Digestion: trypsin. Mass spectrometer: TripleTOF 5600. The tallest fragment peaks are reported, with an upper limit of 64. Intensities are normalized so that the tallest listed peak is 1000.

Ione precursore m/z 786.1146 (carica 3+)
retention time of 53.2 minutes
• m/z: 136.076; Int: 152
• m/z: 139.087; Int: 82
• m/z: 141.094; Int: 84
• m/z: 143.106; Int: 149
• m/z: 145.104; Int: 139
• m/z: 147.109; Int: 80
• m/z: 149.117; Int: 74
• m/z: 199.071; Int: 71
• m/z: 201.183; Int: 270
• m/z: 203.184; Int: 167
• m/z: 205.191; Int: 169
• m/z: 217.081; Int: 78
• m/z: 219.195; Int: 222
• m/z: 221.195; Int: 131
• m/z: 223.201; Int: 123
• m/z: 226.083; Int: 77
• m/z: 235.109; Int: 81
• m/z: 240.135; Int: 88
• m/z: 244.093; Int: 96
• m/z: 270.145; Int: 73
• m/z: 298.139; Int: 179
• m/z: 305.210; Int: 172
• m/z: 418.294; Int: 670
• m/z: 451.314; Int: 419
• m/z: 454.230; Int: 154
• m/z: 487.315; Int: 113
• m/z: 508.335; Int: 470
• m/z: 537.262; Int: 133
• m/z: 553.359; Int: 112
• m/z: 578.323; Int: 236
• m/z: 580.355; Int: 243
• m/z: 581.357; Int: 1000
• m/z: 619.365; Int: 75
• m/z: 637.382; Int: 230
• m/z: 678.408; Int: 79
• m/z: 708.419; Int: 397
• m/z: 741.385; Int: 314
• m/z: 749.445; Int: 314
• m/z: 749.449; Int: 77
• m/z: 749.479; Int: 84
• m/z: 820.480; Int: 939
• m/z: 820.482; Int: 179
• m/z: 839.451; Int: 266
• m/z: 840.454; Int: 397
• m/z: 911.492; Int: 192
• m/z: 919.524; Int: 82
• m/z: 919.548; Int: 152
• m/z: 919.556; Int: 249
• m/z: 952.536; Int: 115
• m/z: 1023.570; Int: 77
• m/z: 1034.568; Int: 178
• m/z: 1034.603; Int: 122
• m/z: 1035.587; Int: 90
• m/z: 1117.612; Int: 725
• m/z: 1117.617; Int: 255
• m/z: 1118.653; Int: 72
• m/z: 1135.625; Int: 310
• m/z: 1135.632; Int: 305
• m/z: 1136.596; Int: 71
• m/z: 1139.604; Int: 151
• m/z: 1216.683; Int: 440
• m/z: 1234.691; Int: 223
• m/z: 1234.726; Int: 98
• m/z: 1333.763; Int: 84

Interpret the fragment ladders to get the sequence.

A precursor at m/z 786.1146 with charge 3+ means a neutral mass of 2355.322 Da.

From a start of water plus a proton (19.018), the y ions read from the C-terminal end:
y1 451.314: +432.296 = K(+304.21)
y2 508.335: +57.021 = G
y3 637.382: +129.047 = E
y4 708.419: +71.037 = A
y5 839.451: +131.032 = M
y6 952.536: +113.085 = L/I
y7 1023.570: +71.034 = A
The whole peptide (MH+) lies 1332.76 above the last y ion, matching a stretch that the mass alone does not identify

b ladder as read from the N-terminus, with a proton (1.007) as the base:
b1 418.294: +417.287 = L/I with the terminal +304.21
b2 581.357: +163.063 = Y
b3 678.408: +97.051 = P
b4 749.449: +71.041 = A
b5 820.482: +71.033 = A
b6 919.556: +99.074 = V
b7 1034.568: +115.012 = D
b8 1135.632: +101.064 = T
b9 1234.691: +99.059 = V
b10 1333.763: +99.072 = V

(itraq8)-LYPAAVDTVVAIMAEGK(itraq8) matches; calculated mass 2355.333 Da. The ladders do not distinguish L from I.

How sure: 0.99
Ion assignments: imm(Y) (136.076); internal-DT-H2O (199.071); internal-DT (217.081); internal-PAA (240.135); intact tag (305.210); b1 (418.294); y1 (451.314); internal-PAAVD (454.230); y2 (508.335); a2 (553.359); b2 (581.357); y3-H2O (619.365); y3 (637.382); b3 (678.408); y4 (708.419); b4 (749.449); b5 (820.482); y5 (839.451); b6 (919.556); y6 (952.536); y7 (1023.570); b7 (1034.568); b8-H2O (1117.617); b8 (1135.632); b9-H2O (1216.683); b9 (1234.691); b10 (1333.763)